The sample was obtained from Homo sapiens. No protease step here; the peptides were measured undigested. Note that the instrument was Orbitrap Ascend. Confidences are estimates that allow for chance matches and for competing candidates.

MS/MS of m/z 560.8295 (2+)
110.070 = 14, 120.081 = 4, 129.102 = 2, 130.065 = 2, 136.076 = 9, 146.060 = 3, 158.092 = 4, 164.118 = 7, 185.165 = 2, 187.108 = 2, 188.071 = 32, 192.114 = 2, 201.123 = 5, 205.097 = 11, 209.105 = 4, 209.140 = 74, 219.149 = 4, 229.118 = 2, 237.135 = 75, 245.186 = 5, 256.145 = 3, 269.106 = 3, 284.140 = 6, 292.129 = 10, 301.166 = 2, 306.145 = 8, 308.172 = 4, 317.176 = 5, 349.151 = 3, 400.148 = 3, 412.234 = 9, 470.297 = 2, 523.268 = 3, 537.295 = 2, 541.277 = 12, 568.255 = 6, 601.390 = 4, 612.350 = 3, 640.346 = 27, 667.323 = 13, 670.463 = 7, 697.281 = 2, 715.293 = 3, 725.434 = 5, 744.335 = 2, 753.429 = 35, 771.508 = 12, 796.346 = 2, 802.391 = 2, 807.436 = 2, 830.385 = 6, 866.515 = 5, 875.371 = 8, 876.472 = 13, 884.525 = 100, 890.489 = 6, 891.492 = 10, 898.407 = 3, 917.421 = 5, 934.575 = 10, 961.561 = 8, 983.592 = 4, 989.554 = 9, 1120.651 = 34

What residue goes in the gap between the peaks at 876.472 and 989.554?
The spacing of 113.082 matches leucine or isoleucine (L/I), whose residue mass is 113.084.

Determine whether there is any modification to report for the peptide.
None.

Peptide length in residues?
Number of residues: 9.

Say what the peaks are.
  245.186 y2 +LL
  601.390 y5 +KEV
  884.525 y7 +PW
  983.592 y8 +V
  237.135 b2 +HV
  876.472 b7
  989.554 b8 +L
  866.515 y7-H2O
  209.140 a2
  961.561 a8
  1120.651 precursor
  201.123 internal EV-CO
  229.118 internal EV
  256.145 internal PW-CO
  284.140 internal PW
  412.234 internal PWK
  470.297 internal KEVL
  541.277 internal PWKE
  640.346 internal PWKEV
  753.429 internal PWKEVL
  110.070 imm H

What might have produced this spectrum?
HVPWKEVLL
ID confidence: 0.99
Next best: none
Likely also present: AHVMEVYSW, 2+, precursor 561.26. Ions: y1 205.097, b2 209.105, y2 292.129, b3 308.172, b5 568.255, b6 667.323, b7 830.385, b8 917.421